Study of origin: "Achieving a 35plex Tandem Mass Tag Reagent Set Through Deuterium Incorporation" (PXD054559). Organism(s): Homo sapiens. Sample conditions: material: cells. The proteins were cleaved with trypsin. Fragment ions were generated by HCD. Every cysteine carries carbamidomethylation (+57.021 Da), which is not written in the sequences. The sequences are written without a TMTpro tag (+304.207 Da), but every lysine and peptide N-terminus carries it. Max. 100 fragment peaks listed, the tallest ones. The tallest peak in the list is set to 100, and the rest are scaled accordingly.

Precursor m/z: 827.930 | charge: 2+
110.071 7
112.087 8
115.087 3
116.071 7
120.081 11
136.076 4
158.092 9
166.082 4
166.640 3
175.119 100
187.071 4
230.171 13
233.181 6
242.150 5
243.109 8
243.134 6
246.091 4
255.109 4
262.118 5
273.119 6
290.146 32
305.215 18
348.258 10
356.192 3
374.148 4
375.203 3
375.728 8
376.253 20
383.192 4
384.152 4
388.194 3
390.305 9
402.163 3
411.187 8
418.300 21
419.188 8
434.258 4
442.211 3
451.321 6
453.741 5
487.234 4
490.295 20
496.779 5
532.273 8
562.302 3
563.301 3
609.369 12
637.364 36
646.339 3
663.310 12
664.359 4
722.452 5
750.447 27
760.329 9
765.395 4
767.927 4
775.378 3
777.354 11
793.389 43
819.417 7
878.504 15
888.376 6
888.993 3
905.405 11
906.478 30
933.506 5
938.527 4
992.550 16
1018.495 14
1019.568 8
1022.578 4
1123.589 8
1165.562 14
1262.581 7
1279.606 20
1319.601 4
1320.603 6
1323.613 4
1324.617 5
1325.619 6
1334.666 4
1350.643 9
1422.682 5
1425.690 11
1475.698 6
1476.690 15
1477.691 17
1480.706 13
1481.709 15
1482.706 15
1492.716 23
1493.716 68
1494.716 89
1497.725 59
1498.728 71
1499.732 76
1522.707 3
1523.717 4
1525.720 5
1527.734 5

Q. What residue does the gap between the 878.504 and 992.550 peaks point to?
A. A residue mass of 114.043, that of asparagine (N), matches the observed gap of 114.046.

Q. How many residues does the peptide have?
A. Length: 11 residues.

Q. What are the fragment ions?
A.
112.087	R-NH3 immonium
120.081	F immonium
158.092	y1-NH3
175.119	y1
273.119	y2-NH3
290.146	y2
305.215	whole tag
348.258	a1
356.192	LQN internal
374.148	QNM internal
375.203	NFL internal
376.253	b1
402.163	y3-NH3
419.188	y3
487.234	LQNM internal
490.295	b2
532.273	y4
609.369	a3
637.364	b3
663.310	y5
722.452	a4
750.447	b4
760.329	y6-NH3
777.354	y6
819.417	precursor-NH3 2+
878.504	b5
888.376	y7-NH3
905.405	y7
992.550	b6
1018.495	y8
1123.589	b7
1165.562	y9
1262.581	y10-NH3
1279.606	y10

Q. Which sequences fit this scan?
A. ANFLQNMIEDR (very high)